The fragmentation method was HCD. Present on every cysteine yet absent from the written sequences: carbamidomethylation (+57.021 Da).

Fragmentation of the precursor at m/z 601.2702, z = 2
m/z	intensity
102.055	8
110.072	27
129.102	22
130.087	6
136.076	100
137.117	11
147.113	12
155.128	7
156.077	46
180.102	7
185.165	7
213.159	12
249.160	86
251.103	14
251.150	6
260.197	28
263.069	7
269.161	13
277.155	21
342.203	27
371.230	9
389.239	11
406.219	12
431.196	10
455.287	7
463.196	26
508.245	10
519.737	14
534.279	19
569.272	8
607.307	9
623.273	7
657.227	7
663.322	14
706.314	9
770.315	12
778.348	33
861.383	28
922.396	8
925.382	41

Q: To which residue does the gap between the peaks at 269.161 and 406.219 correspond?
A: The match is histidine (H): gap 137.058, residue mass 137.059.

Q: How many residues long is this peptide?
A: A total of 10 residues.

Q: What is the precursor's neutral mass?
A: Take the m/z, subtract 1.00728, multiply what remains by 2, and you get 1200.526 Da.

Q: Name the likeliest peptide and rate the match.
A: {"YLM(+15.99)DEGAHLH": "99%"}

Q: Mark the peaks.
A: 156.077 -> y1, 269.161 -> y2, 406.219 -> y3, 534.279 -> y5, 663.322 -> y6, 778.348 -> y7, 925.382 -> y8, 463.196 -> y8++, 519.737 -> y9++, 277.155 -> b2, 251.150 -> y2-H2O, 861.383 -> y8-CH4SO, 431.196 -> y8-CH4SO++, 249.160 -> a2, 569.272 -> precursor-CH4SO++, 263.069 -> M(+15.99)D internal, 102.055 -> imm(E), 110.072 -> imm(H), 136.076 -> imm(Y)

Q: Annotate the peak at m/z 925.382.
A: m/z 925.382 = y8; the last 8 residues (MDEGAHLH), charge 1+.

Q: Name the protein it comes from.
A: UDP-glucose 6-dehydrogenase (UGDH, O60701), residues 356 to 365.

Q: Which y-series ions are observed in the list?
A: y1, y2, y3, y5, y6, y7, y8 and y9.